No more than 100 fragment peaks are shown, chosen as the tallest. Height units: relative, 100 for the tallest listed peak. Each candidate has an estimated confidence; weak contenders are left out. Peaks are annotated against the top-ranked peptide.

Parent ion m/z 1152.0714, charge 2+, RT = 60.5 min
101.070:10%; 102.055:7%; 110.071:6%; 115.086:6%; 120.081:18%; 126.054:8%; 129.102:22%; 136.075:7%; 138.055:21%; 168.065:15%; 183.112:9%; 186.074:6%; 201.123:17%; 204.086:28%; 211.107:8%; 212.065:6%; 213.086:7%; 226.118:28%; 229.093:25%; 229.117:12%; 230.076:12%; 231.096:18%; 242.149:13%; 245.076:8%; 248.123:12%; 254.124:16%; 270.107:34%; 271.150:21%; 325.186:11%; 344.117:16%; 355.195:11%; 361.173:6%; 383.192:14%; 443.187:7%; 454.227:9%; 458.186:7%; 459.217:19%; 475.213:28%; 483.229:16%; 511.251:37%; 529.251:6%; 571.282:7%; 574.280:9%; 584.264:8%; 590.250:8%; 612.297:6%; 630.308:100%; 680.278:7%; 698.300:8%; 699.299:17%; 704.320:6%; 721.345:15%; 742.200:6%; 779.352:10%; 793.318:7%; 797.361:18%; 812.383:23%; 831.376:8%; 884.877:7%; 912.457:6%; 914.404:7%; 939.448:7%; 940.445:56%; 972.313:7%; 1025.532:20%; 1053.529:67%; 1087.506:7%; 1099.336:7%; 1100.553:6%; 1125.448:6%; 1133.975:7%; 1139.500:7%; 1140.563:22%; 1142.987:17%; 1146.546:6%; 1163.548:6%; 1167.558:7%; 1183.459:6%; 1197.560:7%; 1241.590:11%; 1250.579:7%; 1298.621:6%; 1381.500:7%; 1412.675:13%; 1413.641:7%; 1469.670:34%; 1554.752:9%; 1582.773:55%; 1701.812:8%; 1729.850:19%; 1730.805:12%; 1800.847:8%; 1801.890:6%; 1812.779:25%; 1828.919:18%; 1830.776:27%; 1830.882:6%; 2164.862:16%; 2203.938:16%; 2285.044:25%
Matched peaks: 361.173 -> y3 +NDL, 475.213 -> y4 +N, 574.280 -> y5 +V, 721.345 -> y6 +F, 1163.548 -> y11, 1250.579 -> y12 +S, 271.150 -> b2 +NR, 483.229 -> b4 +PD, 699.299 -> b6 +SE, 812.383 -> b7 +L, 940.445 -> b8 +Q, 1053.529 -> b9 +L, 1140.563 -> b10 +S, 1241.590 -> b11 +T, 1298.621 -> b12 +G, 1412.675 -> b13 +N, 1469.670 -> b14 +G, 1582.773 -> b15 +L, 1729.850 -> b16 +F, 1828.919 -> b17 +V, 229.117 -> y2-H2O, 458.186 -> y4-NH3, 704.320 -> y6-NH3, 1146.546 -> y11-NH3, 254.124 -> b2-NH3, 612.297 -> b11-H2O²⁺, 1025.532 -> a9, 229.093 -> int(GNG), 344.117 -> int(NND), 443.187 -> int(VNND), 101.070 -> imm. Q, 102.055 -> imm. E, 120.081 -> imm. F
Peptide call: NRPDSELQLSTGNGLFVNNDL (very high, 99%)
PTMs: none | Monoisotopic mass: 2302.1190 Da | Error: +4.0 ppm | Measured neutral mass: 2302.128 Da

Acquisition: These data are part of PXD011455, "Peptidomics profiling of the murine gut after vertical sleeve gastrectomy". Sample source (organism): Mus musculus. Conditions of this sample: extract: 80% acetonitrile supernatant, HLB solid phase extraction, reduced and alkylated peptides. The peptides were not produced by a protease digestion step. Note that the instrument was Q Exactive.